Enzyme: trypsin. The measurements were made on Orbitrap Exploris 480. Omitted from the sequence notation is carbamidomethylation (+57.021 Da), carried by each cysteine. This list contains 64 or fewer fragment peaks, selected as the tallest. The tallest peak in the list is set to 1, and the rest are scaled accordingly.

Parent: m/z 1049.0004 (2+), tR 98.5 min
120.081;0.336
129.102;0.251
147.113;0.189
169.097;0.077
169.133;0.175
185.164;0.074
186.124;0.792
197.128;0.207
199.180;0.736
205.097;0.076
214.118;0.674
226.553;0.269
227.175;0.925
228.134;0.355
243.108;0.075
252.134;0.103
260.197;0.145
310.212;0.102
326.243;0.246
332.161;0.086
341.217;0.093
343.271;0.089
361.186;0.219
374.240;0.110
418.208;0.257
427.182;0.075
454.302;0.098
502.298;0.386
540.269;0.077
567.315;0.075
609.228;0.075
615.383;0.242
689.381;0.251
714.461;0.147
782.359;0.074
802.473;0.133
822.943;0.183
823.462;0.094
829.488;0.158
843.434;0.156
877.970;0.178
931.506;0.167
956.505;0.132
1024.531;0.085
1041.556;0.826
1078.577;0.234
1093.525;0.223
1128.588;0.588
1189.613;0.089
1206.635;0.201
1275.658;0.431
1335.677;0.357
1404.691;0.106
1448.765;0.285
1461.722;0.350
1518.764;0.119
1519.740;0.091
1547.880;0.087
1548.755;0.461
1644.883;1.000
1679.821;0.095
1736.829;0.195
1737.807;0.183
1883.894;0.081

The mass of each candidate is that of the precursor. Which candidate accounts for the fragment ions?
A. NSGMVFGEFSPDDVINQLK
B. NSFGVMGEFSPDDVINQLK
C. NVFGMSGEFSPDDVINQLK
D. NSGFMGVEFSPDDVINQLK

NVFGMSGEFSPDDVINQLK, labeled C.

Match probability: 99%
Annotated peaks: 147.113: y(1), 260.197: y(2), 502.298: y(4), 615.383: y(5), 1041.556: y(9), 1128.588: y(10), 1275.658: y(11), 1404.691: y(12), 1461.722: y(13), 1548.755: y(14), 1736.829: y(16), 1883.894: y(17), 214.118: b(2), 361.186: b(3), 418.208: b(4), 129.102: y(1)-H2O, 1024.531: y(9)-NH3, 186.124: a(2), 205.097: int. FG, 228.134: int. IN, 243.108: int. NQ, 332.161: int. FSP, 427.182: int. PDDV, 540.269: int. PDDVI, 120.081: imm. F